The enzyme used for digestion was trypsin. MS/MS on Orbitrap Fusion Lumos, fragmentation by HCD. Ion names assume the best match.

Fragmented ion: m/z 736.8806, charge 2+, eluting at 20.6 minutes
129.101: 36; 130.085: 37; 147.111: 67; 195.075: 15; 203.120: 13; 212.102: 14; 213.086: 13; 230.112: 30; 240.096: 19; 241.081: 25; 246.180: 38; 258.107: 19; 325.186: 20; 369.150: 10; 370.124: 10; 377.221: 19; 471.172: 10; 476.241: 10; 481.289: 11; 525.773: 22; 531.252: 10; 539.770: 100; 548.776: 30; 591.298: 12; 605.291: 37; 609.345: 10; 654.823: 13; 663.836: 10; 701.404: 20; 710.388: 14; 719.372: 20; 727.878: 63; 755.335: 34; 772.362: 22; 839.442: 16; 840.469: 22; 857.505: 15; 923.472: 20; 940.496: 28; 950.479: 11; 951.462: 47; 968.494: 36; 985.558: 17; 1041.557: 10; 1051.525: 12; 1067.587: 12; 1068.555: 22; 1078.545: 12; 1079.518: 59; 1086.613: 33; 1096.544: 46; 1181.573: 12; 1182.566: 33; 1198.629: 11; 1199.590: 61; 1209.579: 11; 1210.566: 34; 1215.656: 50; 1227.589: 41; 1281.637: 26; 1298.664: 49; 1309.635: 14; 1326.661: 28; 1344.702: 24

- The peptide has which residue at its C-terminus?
  K (lysine).

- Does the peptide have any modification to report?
  No, nothing to report.

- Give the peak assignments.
  147.11 -> y1, 246.18 -> y2, 377.22 -> y3, 701.40 -> y6, 857.51 -> y7, 985.56 -> y8, 1086.61 -> y9, 1215.66 -> y10, 1344.70 -> y11, 258.11 -> b2, 772.36 -> b6, 968.49 -> b8, 1096.54 -> b9, 548.78 -> b9(2+), 1227.59 -> b10, 1326.66 -> b11, 663.84 -> b11(2+), 130.09 -> y1-NH3, 840.47 -> y7-NH3, 1198.63 -> y10-NH3, 240.10 -> b2-H2O, 241.08 -> b2-NH3, 370.12 -> b3-NH3, 471.17 -> b4-NH3, 755.34 -> b6-NH3, 950.48 -> b8-H2O, 951.46 -> b8-NH3, 1078.55 -> b9-H2O, 1079.52 -> b9-NH3, 539.77 -> b9-H2O(2+), 1209.58 -> b10-H2O, 1210.57 -> b10-NH3, 605.29 -> b10-H2O(2+), 1309.64 -> b11-NH3, 654.82 -> b11-H2O(2+), 230.11 -> a2, 1068.56 -> a9, 1199.59 -> a10, 1298.66 -> a11, 727.88 -> prec-H2O(2+), 325.19 -> int PVQ, 481.29 -> int QRPV

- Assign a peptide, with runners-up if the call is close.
  QEETQRPVQMVK
Confidence in the match: near certain, 99%